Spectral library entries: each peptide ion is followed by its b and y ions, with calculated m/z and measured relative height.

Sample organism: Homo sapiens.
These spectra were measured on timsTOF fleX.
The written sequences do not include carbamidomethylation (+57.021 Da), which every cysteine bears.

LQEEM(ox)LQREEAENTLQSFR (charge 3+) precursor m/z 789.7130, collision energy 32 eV
[860.934, 80] "y(14)^2+"
[865.453, 63] "y(7)"
[915.931, 26] "b(15)^2+"
[934.452, 83] "y(15)^2+"
[979.960, 44] "b(16)^2+"
[994.495, 51] "y(8)"
[998.973, 36] "y(16)^2+"
[1023.476, 100] "b(17)^2+"
[1063.495, 29] "y(17)^2+"
[1065.532, 31] "y(9)"
[1127.524, 36] "y(18)^2+"
[1194.575, 12] "y(10)"

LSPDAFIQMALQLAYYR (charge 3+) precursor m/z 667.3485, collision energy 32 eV
[813.425, 83] "y(6)"
[872.451, 48] "b(8)"
[900.461, 100] "y(15)^2+"
[926.509, 69] "y(7)"
[997.547, 23] "y(8)"
[1003.492, 23] "b(9)"
[1074.529, 23] "b(10)"
[1128.587, 88] "y(9)"

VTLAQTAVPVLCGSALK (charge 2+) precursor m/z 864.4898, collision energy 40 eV
[784.456, 78] "b(8)"
[944.523, 43] "y(9)"
[980.578, 43] "b(10)"
[1043.592, 100] "y(10)"
[1114.629, 22] "y(11)"

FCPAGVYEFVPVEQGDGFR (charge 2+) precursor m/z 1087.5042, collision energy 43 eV
[795.349, 67] "b(7)"
[924.392, 12] "b(8)"
[1004.480, 70] "y(9)"
[1071.460, 100] "b(9)"
[1103.548, 53] "y(10)"
[1170.529, 26] "b(10)"

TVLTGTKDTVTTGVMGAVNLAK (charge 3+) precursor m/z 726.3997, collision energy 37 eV
[816.446, 5] "b(8)"
[817.427, 55] "b(17)^2+"
[866.961, 19] "b(18)^2+"
[881.972, 18] "y(18)^2+"
[902.513, 75] "y(9)"
[917.494, 41] "b(9)"
[923.983, 27] "b(19)^2+"
[932.496, 33] "y(19)^2+"
[959.534, 100] "y(10)"
[980.525, 15] "b(20)^2+"
[989.038, 76] "y(20)^2+"
[1016.562, 74] "b(10)"
[1038.572, 23] "y(21)^2+"
[1060.582, 33] "y(11)"
[1117.610, 33] "b(11)"
[1161.630, 22] "y(12)"

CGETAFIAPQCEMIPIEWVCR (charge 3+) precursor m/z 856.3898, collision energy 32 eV
[850.376, 13] "b(8)"
[859.397, 53] "y(13)^2+"
[894.915, 37] "y(14)^2+"
[951.457, 31] "y(15)^2+"
[959.477, 100] "y(7)"
[1024.991, 47] "y(16)^2+"
[1060.510, 16] "y(17)^2+"
[1072.561, 30] "y(8)"
[1075.488, 28] "b(10)"

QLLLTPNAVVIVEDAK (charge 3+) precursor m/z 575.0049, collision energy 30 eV
[773.440, 74] "y(7)"
[851.499, 21] "b(8)"
[872.509, 17] "y(8)"
[943.546, 84] "y(9)"
[950.567, 47] "b(9)"
[1049.635, 100] "b(10)"